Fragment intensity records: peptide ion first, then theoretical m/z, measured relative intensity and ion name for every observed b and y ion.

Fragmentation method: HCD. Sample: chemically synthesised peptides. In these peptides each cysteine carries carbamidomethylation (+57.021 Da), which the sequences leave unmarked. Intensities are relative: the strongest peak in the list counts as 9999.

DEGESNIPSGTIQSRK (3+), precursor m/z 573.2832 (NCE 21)
245.077 [2910] = b(2)
302.098 [548] = b(3)
431.141 [762] = b(4)
487.275 [1631] = y(9)++
518.173 [121] = b(5)
518.305 [31] = y(4)
543.817 [474] = y(10)++
600.838 [757] = y(11)++
632.216 [74] = b(6)
644.354 [4106] = y(12)++
708.876 [912] = y(13)++
737.386 [9999] = y(14)++
745.300 [240] = b(7)
973.543 [333] = y(9)

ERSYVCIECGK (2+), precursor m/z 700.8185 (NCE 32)
147.113 [2602] = y(1)
204.134 [5947] = y(2)
286.151 [790] = b(2)
364.165 [9999] = y(3)
373.183 [453] = b(3)
398.176 [1310] = b(6)++
454.718 [206] = b(7)++
493.208 [3781] = y(4)
519.240 [526] = b(8)++
536.246 [1052] = b(4)
606.292 [1226] = y(5)
635.315 [3974] = b(5)
636.297 [5039] = y(10)++
766.322 [2783] = y(6)
795.345 [4465] = b(6)
865.391 [886] = y(7)
908.429 [3647] = b(7)
1028.454 [414] = y(8)
1037.472 [8725] = b(8)
1115.486 [1011] = y(9)
1197.503 [1825] = b(9)
1254.524 [1850] = b(10)

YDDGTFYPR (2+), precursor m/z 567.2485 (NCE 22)
175.119 [347] = y(1)
272.172 [4924] = y(2)
279.098 [7934] = b(2)
342.179 [48] = y(5)++
394.124 [2729] = b(3)
428.203 [172] = y(7)++
435.235 [3769] = y(3)
451.146 [707] = b(4)
485.717 [63] = y(8)++
552.194 [1312] = b(5)
582.303 [6118] = y(4)
683.351 [2030] = y(5)
699.262 [826] = b(6)
740.373 [3591] = y(6)
855.400 [9999] = y(7)
862.325 [709] = b(7)
959.378 [50] = b(8)
970.427 [3745] = y(8)

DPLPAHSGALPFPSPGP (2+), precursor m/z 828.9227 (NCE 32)
116.071 [1023] = y(1)
173.092 [1506] = y(2)
213.087 [254] = b(2)
270.145 [9999] = y(3)
326.171 [212] = b(3)
357.177 [511] = y(4)
423.224 [74] = b(4)
454.230 [1759] = y(5)
480.251 [97] = b(10)++
494.261 [62] = b(5)
528.777 [220] = b(11)++
601.298 [209] = y(6)
602.311 [87] = b(12)++
631.320 [352] = b(6)
698.351 [709] = y(7)
718.352 [257] = b(7)
775.373 [119] = b(8)
811.435 [135] = y(8)
846.410 [875] = b(9)
959.495 [2193] = b(10)
1056.547 [147] = b(11)
1163.584 [25] = y(12)
1203.616 [1645] = b(12)
1300.668 [50] = b(13)
1331.674 [207] = y(14)
1387.700 [741] = b(14)

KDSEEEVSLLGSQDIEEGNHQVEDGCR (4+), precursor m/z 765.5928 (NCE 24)
175.119 [142] = y(1)
359.648 [68] = b(6)++
392.171 [705] = y(3)
409.182 [143] = b(7)++
452.698 [621] = b(8)++
507.198 [241] = y(4)
509.240 [579] = b(9)++
565.782 [707] = b(10)++
586.249 [406] = y(10)++
589.246 [163] = b(5)
594.293 [448] = b(11)++
595.920 [296] = y(15)+++
624.931 [297] = y(16)+++
636.241 [340] = y(5)
637.809 [217] = b(12)++
643.938 [345] = y(17)+++
650.770 [661] = y(11)++
681.633 [1214] = y(18)+++
715.292 [1390] = y(12)++
718.289 [700] = b(6)
719.327 [158] = y(19)+++
735.309 [260] = y(6)
748.338 [88] = y(20)+++
759.352 [480] = b(14)++
771.834 [1568] = y(13)++
817.357 [1027] = b(7)
829.347 [2627] = y(14)++
863.368 [169] = y(7)
893.376 [1174] = y(15)++
904.389 [1695] = b(8)
936.892 [1968] = y(16)++
944.937 [69] = b(17)++
965.403 [9999] = y(17)++
1017.474 [4155] = b(9)
1021.945 [2098] = y(18)++
1078.487 [225] = y(19)++
1114.469 [72] = y(9)
1122.003 [271] = y(20)++
1130.558 [963] = b(10)
1171.491 [154] = y(10)
1187.579 [285] = b(11)
1274.611 [132] = b(12)
1300.533 [68] = y(11)
1429.576 [68] = y(12)

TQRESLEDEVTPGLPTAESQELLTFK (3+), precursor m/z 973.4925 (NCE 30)
147.113 [914] = y(1)
294.181 [559] = y(2)
395.229 [1692] = y(3)
480.225 [298] = b(8)++
508.313 [945] = y(4)
544.746 [2145] = b(9)++
594.281 [471] = b(10)++
621.397 [435] = y(5)
644.804 [2578] = b(11)++
682.359 [5322] = y(12)++
715.373 [951] = b(6)
721.842 [501] = b(13)++
815.938 [4360] = y(15)++
844.416 [1155] = b(7)
866.462 [922] = y(16)++
878.498 [425] = y(7)
959.443 [2798] = b(8)
965.530 [2597] = y(8)
1088.485 [4296] = b(9)
1094.573 [1219] = y(9)
1165.610 [1644] = y(10)
1187.554 [2876] = b(10)
1266.658 [1080] = y(11)
1288.602 [6025] = b(11)
1363.710 [9999] = y(12)
1442.676 [1010] = b(13)
1555.760 [1802] = b(14)
1630.869 [1332] = y(15)

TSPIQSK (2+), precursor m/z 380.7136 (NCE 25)
147.113 [1064] = y(1)
189.087 [3479] = b(2)
234.145 [265] = y(2)
286.674 [9276] = y(5)++
330.190 [612] = y(6)++
362.203 [1284] = y(3)
475.287 [1034] = y(4)
572.340 [9999] = y(5)
659.372 [555] = y(6)

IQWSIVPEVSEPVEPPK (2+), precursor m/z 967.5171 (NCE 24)
242.150 [1113] = b(2)
341.218 [1837] = y(3)
428.229 [582] = b(3)
470.261 [143] = y(4)
515.261 [615] = b(4)
604.314 [140] = y(11)++
628.345 [1315] = b(5)
666.382 [481] = y(6)
727.414 [3452] = b(6)
846.946 [1015] = y(15)++
882.457 [886] = y(8)
910.975 [123] = y(16)++
1052.578 [158] = b(9)
1207.620 [9999] = y(11)
1306.689 [3130] = y(12)
1419.773 [197] = y(13)
1506.805 [471] = y(14)
1593.816 [376] = b(14)
1692.884 [197] = y(15)

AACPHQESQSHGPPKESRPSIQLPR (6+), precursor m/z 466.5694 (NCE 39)
136.589 [699] = y(2)++
143.081 [2932] = b(2)
175.119 [9560] = y(1)
272.172 [9999] = y(2)
303.112 [903] = b(3)
385.256 [3986] = y(3)
405.745 [568] = y(7)++
469.940 [619] = y(12)+++
483.796 [556] = y(8)++
502.291 [1155] = y(13)+++
513.314 [3730] = y(4)
527.312 [6108] = y(9)++
566.985 [817] = y(15)+++
591.833 [6640] = y(10)++
595.995 [630] = y(16)+++
626.398 [831] = y(5)
655.881 [2317] = y(11)++
667.692 [670] = y(18)+++
704.407 [8837] = y(12)++
710.707 [423] = y(19)+++
713.430 [857] = y(6)
752.933 [7099] = y(13)++
781.444 [8847] = y(14)++
810.483 [5087] = y(7)
849.974 [1268] = y(15)++
893.490 [1176] = y(16)++
1387.581 [531] = b(13)

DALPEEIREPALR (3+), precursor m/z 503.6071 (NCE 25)
175.119 [55] = y(1)
187.071 [947] = b(2)
288.203 [6] = y(2)
300.155 [502] = b(3)
371.222 [16] = y(6)++
397.208 [9] = b(4)
427.764 [139] = y(7)++
456.293 [57] = y(4)
492.285 [132] = y(8)++
556.807 [208] = y(9)++
585.336 [18] = y(5)
605.333 [9999] = y(10)++
661.875 [1151] = y(11)++
697.394 [23] = y(12)++

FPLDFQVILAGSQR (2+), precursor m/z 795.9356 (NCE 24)
175.119 [866] = y(1)
245.128 [2961] = b(2)
303.178 [515] = y(2)
358.213 [1958] = b(3)
390.210 [1121] = y(3)
447.231 [6176] = y(4)
473.239 [5605] = b(4)
518.268 [6840] = y(5)
620.308 [2751] = b(5)
631.352 [7655] = y(6)
673.875 [175] = y(12)++
722.401 [9999] = y(13)++
744.436 [9579] = y(7)
748.366 [3103] = b(6)
843.505 [6791] = y(8)
847.435 [4648] = b(7)
960.519 [2768] = b(8)
971.563 [5610] = y(9)
1073.603 [2099] = b(9)
1118.632 [4506] = y(10)
1144.640 [1673] = b(10)
1233.659 [4506] = y(11)
1346.743 [2561] = y(12)

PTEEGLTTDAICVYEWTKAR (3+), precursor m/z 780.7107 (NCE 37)
175.119 [2661] = y(1)
199.108 [2671] = b(2)
246.156 [1131] = y(2)
328.150 [1345] = b(3)
331.193 [791] = y(5)++
374.251 [1242] = y(3)
457.193 [1577] = b(4)
475.299 [2497] = y(4)
477.246 [1148] = y(7)++
514.214 [1318] = b(5)
606.795 [584] = y(9)++
627.298 [2602] = b(6)
661.378 [4824] = y(5)
728.346 [1119] = b(7)
790.421 [4538] = y(6)
944.421 [2490] = b(9)
953.484 [9999] = y(7)
1015.458 [1269] = b(10)
1052.552 [4506] = y(8)
1212.583 [8617] = y(9)
1325.667 [1595] = y(10)
1396.704 [818] = y(11)
1612.779 [699] = y(13)